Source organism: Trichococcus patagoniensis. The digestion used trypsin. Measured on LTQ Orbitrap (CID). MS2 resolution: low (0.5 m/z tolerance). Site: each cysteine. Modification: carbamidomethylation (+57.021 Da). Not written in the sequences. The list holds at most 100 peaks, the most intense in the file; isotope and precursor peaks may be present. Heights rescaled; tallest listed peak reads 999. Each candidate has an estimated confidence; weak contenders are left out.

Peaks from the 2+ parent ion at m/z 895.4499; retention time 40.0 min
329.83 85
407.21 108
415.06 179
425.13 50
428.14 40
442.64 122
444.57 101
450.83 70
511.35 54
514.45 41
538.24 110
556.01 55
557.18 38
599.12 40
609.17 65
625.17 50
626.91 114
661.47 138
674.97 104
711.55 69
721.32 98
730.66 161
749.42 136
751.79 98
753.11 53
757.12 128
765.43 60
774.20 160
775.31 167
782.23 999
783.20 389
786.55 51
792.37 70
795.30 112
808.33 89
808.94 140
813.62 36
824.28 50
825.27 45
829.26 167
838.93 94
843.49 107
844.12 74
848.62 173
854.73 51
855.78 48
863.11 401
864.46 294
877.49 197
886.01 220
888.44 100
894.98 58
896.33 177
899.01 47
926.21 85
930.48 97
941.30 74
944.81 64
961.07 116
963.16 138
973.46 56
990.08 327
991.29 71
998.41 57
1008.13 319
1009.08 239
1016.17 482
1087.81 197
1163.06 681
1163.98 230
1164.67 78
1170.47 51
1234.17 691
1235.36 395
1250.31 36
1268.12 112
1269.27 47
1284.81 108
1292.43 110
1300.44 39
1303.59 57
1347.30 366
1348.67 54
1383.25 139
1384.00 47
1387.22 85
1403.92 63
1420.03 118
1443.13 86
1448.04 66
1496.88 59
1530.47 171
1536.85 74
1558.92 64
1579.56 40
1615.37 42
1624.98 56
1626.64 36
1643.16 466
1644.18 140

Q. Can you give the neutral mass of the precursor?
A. 1788.885 Da = 2 × (m/z − 1.00728).

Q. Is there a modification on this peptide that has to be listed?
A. Yes, the peptide has oxidation on M7 and oxidation on M9.

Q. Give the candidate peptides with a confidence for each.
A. {"ISEILAM(ox)SM(ox)PYDFIK": 0.99}

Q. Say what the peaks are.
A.
782.23: y6
1234.17: y10
1163.06: y9
1016.17: y8
1235.36: y10 13C
783.20: y6 13C
1347.30: y11
990.08: b9-H2O
1008.13: b9
1009.08: b9 13C
1163.98: y9 13C
886.01: precursor-H2O++
415.06: a4
1530.47: b13
730.66: y12++
774.20: b7
1383.25: b12
626.91: b6
795.30: y13++
1268.12: b11
538.24: b5-H2O
407.21: y3
838.93: y14++
329.83: b3
609.17: b6-H2O
556.01: b5
425.13: b4-H2O
1269.27: b11 13C
599.12: a6
1250.31: b11-H2O

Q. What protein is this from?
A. BREX system P-loop protein BrxC (C8U37_11465, A0A2T5IHR1), residues 1009 to 1023.

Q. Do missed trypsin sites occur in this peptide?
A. No, none.